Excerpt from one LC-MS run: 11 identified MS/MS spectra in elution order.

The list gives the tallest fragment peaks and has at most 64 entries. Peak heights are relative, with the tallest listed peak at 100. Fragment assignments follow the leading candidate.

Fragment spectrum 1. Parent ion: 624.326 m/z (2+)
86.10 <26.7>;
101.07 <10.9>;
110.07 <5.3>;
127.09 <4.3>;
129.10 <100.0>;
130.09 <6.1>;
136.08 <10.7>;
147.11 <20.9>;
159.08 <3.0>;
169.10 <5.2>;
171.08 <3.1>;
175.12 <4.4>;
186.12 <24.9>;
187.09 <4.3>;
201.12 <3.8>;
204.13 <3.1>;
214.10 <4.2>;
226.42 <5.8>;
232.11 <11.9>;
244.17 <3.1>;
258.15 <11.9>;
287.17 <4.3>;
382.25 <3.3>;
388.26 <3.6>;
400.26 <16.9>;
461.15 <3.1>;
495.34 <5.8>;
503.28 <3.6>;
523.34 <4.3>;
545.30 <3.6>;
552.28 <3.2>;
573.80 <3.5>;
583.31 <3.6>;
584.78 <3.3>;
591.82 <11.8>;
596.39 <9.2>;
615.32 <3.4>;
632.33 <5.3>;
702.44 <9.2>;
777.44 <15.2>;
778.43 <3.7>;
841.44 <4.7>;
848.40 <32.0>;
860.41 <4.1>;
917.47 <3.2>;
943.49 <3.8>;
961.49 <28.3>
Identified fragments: 147.11 (y1), 388.26 (y3), 503.28 (y4), 632.33 (y5), 848.40 (y7), 961.49 (y8), 545.30 (y9 2+), 573.80 (y10 2+), 159.08 (b2), 287.17 (b3), 400.26 (b4), 860.41 (b8), 129.10 (y1-H2O), 130.09 (y1-NH3), 258.15 (y2-NH3), 382.25 (b4-H2O), 615.32 (parent-H2O 2+), 461.15 (internal TDED), 86.10 (imm L/I), 101.07 (imm Q)
Candidates:
1. TGKLTDEDLQK [0.99]
Molecular formula: C52H90N14O21
Measured neutral mass: 1246.637 Da

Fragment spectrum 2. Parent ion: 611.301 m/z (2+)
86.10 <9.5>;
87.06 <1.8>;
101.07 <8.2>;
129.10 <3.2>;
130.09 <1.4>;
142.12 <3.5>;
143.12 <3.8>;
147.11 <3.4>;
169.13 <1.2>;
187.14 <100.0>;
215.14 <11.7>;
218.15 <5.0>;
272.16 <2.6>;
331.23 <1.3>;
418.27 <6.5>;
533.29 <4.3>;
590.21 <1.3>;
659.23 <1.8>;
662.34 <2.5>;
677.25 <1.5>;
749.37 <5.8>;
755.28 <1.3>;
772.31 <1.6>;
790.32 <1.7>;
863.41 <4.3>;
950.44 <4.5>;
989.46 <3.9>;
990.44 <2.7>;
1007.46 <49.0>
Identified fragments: 147.11 (y1), 218.15 (y2), 331.23 (y3), 418.27 (y4), 533.29 (y5), 662.34 (y6), 749.37 (y7), 863.41 (y8), 950.44 (y9), 1007.46 (y10), 215.14 (b2), 272.16 (b3), 129.10 (y1-H2O), 130.09 (y1-NH3), 989.46 (y10-H2O), 990.44 (y10-NH3), 187.14 (a2), 86.10 (imm L/I), 87.06 (imm N)
Candidates:
1. TIGSNSEDSIAK [0.99]
Molecular formula: C49H84N14O22
Measured neutral mass: 1220.587 Da

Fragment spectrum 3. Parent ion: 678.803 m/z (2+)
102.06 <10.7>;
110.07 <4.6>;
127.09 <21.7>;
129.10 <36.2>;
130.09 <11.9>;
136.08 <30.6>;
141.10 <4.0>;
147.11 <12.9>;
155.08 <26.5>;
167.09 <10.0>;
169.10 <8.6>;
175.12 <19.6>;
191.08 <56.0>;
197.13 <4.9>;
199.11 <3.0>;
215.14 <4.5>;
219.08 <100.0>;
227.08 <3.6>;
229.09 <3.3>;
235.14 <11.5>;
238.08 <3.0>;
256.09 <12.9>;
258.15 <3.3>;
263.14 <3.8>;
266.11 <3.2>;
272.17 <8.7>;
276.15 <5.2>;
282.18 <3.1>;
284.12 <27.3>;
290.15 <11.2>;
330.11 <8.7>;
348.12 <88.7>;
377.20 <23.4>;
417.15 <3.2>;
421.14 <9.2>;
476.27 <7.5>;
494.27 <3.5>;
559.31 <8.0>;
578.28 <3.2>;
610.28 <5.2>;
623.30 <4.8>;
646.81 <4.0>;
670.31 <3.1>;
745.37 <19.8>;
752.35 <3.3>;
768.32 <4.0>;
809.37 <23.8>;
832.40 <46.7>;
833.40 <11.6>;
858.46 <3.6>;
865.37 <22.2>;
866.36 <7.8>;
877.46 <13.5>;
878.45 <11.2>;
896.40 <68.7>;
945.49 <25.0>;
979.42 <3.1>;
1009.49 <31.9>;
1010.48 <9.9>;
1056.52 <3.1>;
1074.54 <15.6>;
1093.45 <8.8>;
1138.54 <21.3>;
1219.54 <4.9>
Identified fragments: 147.11 (y1), 276.15 (y2), 377.20 (y3), 476.27 (y4), 623.30 (y5), 752.35 (y6), 809.37 (y7), 896.40 (y8), 1009.49 (y9), 1138.54 (y10), 219.08 (b2), 348.12 (b3), 129.10 (y1-H2O), 130.09 (y1-NH3), 258.15 (y2-H2O), 559.31 (y5-CH4SO), 745.37 (y7-CH4SO), 832.40 (y8-CH4SO), 945.49 (y9-CH4SO), 1074.54 (y10-CH4SO), 155.08 (b2-CH4SO), 284.12 (b3-CH4SO), 330.11 (b3-H2O), 670.31 (b7-CH4SO), 191.08 (a2), 646.81 (parent-CH4SO 2+), 421.14 (internal SGEM[Oxidation]), 102.06 (imm E)
Candidates:
1. M[Oxidation]AEISGEM[Oxidation]VTEK [0.99]
Molecular formula: C54H93N13O23S2
Measured neutral mass: 1355.591 Da

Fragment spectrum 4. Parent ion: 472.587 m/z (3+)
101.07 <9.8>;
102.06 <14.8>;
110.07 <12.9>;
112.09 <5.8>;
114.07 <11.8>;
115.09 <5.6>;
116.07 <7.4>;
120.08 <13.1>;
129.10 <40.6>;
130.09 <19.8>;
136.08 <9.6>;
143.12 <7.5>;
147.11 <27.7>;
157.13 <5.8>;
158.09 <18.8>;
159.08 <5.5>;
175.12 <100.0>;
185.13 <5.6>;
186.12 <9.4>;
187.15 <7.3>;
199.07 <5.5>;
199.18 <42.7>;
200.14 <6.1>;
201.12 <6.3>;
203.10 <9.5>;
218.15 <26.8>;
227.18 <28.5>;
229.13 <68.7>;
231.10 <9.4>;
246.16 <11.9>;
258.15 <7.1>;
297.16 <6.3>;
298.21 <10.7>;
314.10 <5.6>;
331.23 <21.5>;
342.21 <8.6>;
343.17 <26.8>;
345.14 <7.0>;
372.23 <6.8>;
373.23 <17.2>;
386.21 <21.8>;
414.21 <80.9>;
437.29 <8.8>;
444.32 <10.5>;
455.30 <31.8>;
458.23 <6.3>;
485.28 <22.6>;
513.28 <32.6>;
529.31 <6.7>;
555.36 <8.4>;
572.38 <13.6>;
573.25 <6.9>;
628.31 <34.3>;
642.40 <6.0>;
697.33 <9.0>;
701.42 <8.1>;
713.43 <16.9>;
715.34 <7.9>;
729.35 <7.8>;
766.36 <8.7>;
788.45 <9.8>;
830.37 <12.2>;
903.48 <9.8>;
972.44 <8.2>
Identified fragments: 147.11 (y1), 218.15 (y2), 331.23 (y3), 444.32 (y4), 572.38 (y5), 701.42 (y6), 788.45 (y7), 903.48 (y8), 343.17 (b3), 414.21 (b4), 513.28 (b5), 628.31 (b6), 715.34 (b7), 972.44 (b9), 129.10 (y1-H2O), 130.09 (y1-NH3), 200.14 (y2-H2O), 201.12 (y2-NH3), 555.36 (y5-NH3), 342.21 (y6-H2O 2+), 386.21 (y7-NH3 2+), 697.33 (b7-H2O), 485.28 (a5), 298.21 (internal IIA), 345.14 (internal SEQ), 458.23 (internal SEQI), 101.07 (imm Q), 102.06 (imm E), 112.09 (imm R-NH3)
Candidates:
1. RGEAVDSEQIIAK [0.99]
Molecular formula: C59H102N18O22
Measured neutral mass: 1414.739 Da

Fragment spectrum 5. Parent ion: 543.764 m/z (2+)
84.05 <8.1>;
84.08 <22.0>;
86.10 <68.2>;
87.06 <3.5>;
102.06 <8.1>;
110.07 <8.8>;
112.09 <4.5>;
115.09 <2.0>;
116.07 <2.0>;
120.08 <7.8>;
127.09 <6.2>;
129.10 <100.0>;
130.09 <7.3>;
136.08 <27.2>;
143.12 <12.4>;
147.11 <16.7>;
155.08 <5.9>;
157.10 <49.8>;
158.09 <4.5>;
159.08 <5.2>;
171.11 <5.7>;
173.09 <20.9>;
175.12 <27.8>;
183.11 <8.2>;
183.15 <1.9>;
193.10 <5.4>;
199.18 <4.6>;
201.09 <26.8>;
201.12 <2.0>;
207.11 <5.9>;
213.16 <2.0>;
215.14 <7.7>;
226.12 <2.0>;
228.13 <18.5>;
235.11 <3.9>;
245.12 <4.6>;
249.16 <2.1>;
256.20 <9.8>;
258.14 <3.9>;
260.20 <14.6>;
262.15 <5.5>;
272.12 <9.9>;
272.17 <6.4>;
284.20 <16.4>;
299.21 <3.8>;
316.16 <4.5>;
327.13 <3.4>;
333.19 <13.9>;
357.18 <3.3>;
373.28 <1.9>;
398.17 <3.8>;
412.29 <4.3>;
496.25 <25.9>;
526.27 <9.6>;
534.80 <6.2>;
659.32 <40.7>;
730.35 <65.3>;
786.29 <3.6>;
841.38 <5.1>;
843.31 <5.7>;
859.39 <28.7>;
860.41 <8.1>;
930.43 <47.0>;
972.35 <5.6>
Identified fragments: 175.12 (y1), 262.15 (y2), 333.19 (y3), 496.25 (y4), 659.32 (y5), 730.35 (y6), 859.39 (y7), 930.43 (y8), 157.10 (b2), 228.13 (b3), 357.18 (b4), 158.09 (y1-NH3), 245.12 (y2-NH3), 316.16 (y3-NH3), 841.38 (y7-H2O), 129.10 (a2), 143.12 (internal VA-CO), 159.08 (internal AS), 171.11 (internal VA), 173.09 (internal AE-CO), 201.09 (internal AE), 207.11 (internal AY-CO), 235.11 (internal AY), 272.12 (internal AEA), 327.13 (internal YY), 398.17 (internal AYY), 84.05 (imm E-H2O), 102.06 (imm E), 112.09 (imm R-NH3), 136.08 (imm Y)
Candidates:
1. GVAEAYYASR [0.99]
Molecular formula: C48H71N13O16
Measured neutral mass: 1085.513 Da

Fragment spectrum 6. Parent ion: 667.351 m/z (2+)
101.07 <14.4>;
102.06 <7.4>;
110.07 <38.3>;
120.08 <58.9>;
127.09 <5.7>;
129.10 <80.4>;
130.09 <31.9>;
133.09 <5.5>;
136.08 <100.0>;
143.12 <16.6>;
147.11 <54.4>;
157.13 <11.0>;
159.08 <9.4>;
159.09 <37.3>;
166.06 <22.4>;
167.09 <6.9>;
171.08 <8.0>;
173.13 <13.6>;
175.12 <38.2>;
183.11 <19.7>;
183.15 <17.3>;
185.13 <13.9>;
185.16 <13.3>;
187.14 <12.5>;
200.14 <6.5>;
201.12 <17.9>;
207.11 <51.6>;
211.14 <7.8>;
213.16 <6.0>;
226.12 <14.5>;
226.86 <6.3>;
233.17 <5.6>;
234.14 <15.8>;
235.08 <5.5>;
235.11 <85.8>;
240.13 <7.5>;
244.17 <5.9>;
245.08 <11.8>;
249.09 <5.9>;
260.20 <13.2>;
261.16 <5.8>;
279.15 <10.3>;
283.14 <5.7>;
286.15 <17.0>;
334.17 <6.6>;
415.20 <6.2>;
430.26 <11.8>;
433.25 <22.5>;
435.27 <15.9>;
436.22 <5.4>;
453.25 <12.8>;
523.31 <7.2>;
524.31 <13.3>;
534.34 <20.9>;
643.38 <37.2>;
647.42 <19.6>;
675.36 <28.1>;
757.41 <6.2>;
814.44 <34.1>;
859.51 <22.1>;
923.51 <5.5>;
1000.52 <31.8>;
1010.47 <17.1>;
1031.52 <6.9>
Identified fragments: 147.11 (y1), 234.14 (y2), 643.38 (y6), 757.41 (y7), 814.44 (y8), 1000.52 (y9), 235.11 (b2), 334.17 (b3), 129.10 (y1-H2O), 130.09 (y1-NH3), 207.11 (a2), 157.13 (internal IA-CO), 183.15 (internal PI-CO), 185.13 (internal IA), 211.14 (internal PI), 286.15 (internal VW), 101.07 (imm Q), 136.08 (imm Y), 159.09 (imm W)
Candidates:
1. YAVWGNPIAQSK [0.90]
Molecular formula: C62H92N16O17
Measured neutral mass: 1332.687 Da

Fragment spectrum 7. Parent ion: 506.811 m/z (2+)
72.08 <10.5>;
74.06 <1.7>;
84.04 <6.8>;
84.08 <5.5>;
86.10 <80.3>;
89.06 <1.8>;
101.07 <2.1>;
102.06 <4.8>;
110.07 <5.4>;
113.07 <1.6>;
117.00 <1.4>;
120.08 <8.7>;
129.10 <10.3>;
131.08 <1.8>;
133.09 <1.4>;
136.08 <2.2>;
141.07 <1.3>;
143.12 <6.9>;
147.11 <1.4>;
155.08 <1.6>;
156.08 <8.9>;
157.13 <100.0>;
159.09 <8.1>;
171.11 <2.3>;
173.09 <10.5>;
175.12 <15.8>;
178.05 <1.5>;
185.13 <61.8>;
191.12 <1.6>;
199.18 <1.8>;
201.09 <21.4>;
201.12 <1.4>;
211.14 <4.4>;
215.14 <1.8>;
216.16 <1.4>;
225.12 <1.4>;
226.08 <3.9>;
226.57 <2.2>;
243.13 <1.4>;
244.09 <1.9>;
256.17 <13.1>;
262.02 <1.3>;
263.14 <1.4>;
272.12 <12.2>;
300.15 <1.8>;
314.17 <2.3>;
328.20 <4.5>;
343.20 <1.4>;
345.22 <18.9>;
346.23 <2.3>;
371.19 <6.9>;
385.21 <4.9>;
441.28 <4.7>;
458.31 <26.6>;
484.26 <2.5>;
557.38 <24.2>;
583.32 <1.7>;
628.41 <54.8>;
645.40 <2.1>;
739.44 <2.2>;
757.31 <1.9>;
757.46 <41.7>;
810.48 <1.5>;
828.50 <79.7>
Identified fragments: 175.12 (y1), 345.22 (y3), 458.31 (y4), 557.38 (y5), 628.41 (y6), 757.46 (y7), 828.50 (y8), 185.13 (b2), 256.17 (b3), 385.21 (b4), 328.20 (y3-NH3), 441.28 (y4-NH3), 739.44 (y7-H2O), 810.48 (y8-H2O), 157.13 (a2), 143.12 (internal AV-CO), 171.11 (internal AV), 173.09 (internal AE-CO), 201.09 (internal AE), 272.12 (internal AEA), 300.15 (internal EAV), 314.17 (internal LAE), 371.19 (internal AEAV), 72.08 (imm V), 84.04 (imm E-H2O), 86.10 (imm L/I), 102.06 (imm E)
Candidates:
1. ALAEAVLGLR [0.99]
Molecular formula: C45H81N13O13
Measured neutral mass: 1011.607 Da

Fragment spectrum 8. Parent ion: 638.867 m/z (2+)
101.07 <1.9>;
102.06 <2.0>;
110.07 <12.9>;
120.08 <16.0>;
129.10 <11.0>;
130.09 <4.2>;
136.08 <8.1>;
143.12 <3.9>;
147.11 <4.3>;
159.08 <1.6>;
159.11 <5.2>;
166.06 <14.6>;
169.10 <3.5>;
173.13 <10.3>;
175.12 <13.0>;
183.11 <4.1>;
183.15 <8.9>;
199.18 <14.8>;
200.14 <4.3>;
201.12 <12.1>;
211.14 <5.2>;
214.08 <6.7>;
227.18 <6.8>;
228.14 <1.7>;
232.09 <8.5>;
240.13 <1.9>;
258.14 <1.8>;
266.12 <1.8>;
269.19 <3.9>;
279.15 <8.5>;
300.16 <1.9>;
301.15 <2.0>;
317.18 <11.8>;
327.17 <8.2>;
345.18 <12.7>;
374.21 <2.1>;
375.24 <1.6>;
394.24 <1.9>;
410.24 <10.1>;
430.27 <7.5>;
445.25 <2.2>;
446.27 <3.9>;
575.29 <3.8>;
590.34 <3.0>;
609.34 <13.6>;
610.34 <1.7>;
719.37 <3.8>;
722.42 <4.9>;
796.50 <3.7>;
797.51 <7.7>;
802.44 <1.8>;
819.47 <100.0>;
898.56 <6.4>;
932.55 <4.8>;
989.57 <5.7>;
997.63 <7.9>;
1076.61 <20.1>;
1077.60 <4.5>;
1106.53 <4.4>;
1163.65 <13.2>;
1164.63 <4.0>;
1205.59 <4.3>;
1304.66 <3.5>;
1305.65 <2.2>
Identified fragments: 175.12 (y1), 375.24 (y3), 446.27 (y4), 609.34 (y5), 722.42 (y6), 819.47 (y7), 410.24 (y7 2+), 932.55 (y8), 989.57 (y9), 1076.61 (y10), 1163.65 (y11), 201.12 (b2), 345.18 (b4), 802.44 (y7-NH3), 183.11 (b2-H2O), 327.17 (b4-H2O), 173.13 (a2), 317.18 (a4), 183.15 (internal LP-CO), 211.14 (internal LP), 214.08 (internal SSG-H2O), 232.09 (internal SSG), 240.13 (internal SGL-H2O), 258.14 (internal SGL), 374.21 (internal PIY), 445.25 (internal PIYA), 136.08 (imm Y)
Candidates:
1. ISSGLPIYALSR [0.99]
Molecular formula: C58H97N15O17
Measured neutral mass: 1275.719 Da

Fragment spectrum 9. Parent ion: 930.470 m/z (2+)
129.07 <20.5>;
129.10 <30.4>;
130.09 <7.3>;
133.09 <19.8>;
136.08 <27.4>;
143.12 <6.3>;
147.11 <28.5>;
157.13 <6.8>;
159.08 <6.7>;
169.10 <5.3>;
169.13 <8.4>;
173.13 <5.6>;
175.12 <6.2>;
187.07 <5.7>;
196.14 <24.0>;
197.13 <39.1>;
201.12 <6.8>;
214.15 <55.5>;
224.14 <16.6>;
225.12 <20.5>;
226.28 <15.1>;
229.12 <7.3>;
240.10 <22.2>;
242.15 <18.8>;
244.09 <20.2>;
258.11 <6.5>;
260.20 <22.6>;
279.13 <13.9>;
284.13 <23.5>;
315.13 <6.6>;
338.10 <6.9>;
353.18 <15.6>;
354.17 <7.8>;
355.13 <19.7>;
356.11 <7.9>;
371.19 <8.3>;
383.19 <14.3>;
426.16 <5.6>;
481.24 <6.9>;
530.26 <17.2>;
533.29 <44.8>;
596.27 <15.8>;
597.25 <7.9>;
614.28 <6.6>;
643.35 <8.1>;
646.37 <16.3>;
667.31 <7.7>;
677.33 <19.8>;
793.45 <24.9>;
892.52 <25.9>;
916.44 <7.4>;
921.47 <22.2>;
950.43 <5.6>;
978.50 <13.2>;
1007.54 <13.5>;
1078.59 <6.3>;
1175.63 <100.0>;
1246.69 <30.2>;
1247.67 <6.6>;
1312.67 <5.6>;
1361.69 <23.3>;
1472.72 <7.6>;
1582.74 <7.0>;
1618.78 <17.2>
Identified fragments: 147.11 (y1), 260.20 (y2), 533.29 (y5), 646.37 (y6), 793.45 (y7), 892.52 (y8), 1007.54 (y9), 1078.59 (y10), 1175.63 (y11), 1246.69 (y12), 1361.69 (y13), 1618.78 (y15), 242.15 (b2), 371.19 (b3), 614.28 (b5), 129.10 (y1-H2O), 130.09 (y1-NH3), 1472.72 (y14-NH3), 224.14 (b2-H2O), 225.12 (b2-NH3), 353.18 (b3-H2O), 354.17 (b3-NH3), 481.24 (b4-H2O), 596.27 (b5-H2O), 597.25 (b5-NH3), 667.31 (b6-H2O), 950.43 (b9-H2O), 1582.74 (b15-H2O), 214.15 (a2), 921.47 (parent-H2O 2+), 159.08 (internal SA), 169.10 (internal AP), 173.13 (internal IS-CO), 187.07 (internal DA), 201.12 (internal IS), 229.12 (internal DL), 240.10 (internal EQ-H2O), 244.09 (internal QD), 258.11 (internal EQ), 284.13 (internal DAP), 315.13 (internal QDA), 383.19 (internal PADV), 530.26 (internal PADVF), 643.35 (internal PADVFI)
Candidates:
1. QIEQDAPADVFISADLK [0.99]
Molecular formula: C82H130N20O29
Measured neutral mass: 1858.925 Da

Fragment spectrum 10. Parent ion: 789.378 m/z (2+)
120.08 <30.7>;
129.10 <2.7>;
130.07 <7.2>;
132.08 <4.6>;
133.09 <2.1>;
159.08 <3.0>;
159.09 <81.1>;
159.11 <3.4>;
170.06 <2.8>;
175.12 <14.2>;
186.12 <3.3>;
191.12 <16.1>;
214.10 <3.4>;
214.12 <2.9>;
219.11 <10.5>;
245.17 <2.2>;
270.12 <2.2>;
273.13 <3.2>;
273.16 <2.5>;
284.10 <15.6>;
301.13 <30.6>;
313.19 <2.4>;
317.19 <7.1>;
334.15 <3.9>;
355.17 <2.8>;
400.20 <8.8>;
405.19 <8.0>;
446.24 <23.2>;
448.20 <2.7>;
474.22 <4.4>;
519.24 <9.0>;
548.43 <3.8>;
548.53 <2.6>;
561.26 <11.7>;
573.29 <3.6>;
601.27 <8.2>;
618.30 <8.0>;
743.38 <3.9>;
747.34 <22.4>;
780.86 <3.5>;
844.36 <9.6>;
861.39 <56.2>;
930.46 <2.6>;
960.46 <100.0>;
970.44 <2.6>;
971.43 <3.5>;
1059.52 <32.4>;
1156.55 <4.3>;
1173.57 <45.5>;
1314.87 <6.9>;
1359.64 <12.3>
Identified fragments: 175.12 (y1), 317.19 (y3), 446.24 (y4), 561.26 (y5), 747.34 (y6), 861.39 (y7), 960.46 (y8), 1059.52 (y9), 1173.57 (y10), 1359.64 (y11), 219.11 (b2), 405.19 (b3), 519.24 (b4), 618.30 (b5), 844.36 (y7-NH3), 1156.55 (y10-NH3), 601.27 (b5-NH3), 191.12 (a2), 780.86 (parent-NH3 2+), 186.12 (internal NV-CO), 214.12 (internal NV), 273.13 (internal WN-CO), 301.13 (internal WN), 313.19 (internal NVV), 334.15 (internal FW), 400.20 (internal WNV), 448.20 (internal FWN), 120.08 (imm F), 159.09 (imm W)
Candidates:
1. AFWNVVNWDEAAR [0.99]
Molecular formula: C73H100N20O20
Measured neutral mass: 1576.741 Da

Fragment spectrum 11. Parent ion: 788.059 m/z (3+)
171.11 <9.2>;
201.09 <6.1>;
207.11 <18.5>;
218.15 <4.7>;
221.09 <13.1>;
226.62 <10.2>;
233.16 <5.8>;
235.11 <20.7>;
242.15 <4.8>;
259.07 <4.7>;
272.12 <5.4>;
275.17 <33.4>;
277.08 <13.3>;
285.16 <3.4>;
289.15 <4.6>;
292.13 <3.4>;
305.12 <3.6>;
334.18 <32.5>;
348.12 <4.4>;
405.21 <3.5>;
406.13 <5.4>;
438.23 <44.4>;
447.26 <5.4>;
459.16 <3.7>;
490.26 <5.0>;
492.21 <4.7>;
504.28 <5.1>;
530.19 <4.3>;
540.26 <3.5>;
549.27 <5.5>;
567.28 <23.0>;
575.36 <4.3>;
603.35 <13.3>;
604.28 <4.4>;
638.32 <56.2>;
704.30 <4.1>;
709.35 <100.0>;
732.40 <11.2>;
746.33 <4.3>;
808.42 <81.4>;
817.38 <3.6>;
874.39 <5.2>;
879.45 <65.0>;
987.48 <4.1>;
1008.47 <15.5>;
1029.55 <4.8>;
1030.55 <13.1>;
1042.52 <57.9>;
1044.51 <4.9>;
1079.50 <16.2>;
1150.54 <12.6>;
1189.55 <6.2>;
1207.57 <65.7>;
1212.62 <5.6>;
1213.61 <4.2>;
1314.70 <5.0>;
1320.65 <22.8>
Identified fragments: 218.15 (y2), 275.17 (y3), 438.23 (y4), 567.28 (y5), 638.32 (y6), 709.35 (y7), 808.42 (y8), 879.45 (y9), 1042.52 (y10), 1212.62 (y12), 221.09 (b2), 334.18 (b3), 447.26 (b4), 504.28 (b5), 603.35 (b6), 732.40 (b7), 1008.47 (b9), 1079.50 (b10), 1150.54 (b11), 1207.57 (b12), 1320.65 (b13), 549.27 (y5-H2O), 1189.55 (b12-H2O), 575.36 (a6), 171.11 (internal GI), 201.09 (internal EA), 207.11 (internal YA-CO), 235.11 (internal YA), 242.15 (internal AGI), 259.07 (internal EM[Oxidation]-H2O), 272.12 (internal EAA), 277.08 (internal EM[Oxidation]), 292.13 (internal YGA), 348.12 (internal M[Oxidation]EA), 405.21 (internal AGIY), 406.13 (internal EM[Oxidation]E)
Candidates:
1. YGILGVEM[Oxidation]EAAGIYAVAAEYGAK [0.99]
Molecular formula: C107H164N24O34S
Measured neutral mass: 2361.155 Da

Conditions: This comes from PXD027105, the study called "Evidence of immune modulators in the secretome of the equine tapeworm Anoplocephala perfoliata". The sample: organism: Anoplocephala perfoliata; material: excretory-secretory products (culture supernatant of adult worms); medium: supplemented DMEM; time: 5 h in vitro maintenance. Digestion was done with trypsin. Measurements were performed with Q Exactive HF as the instrument.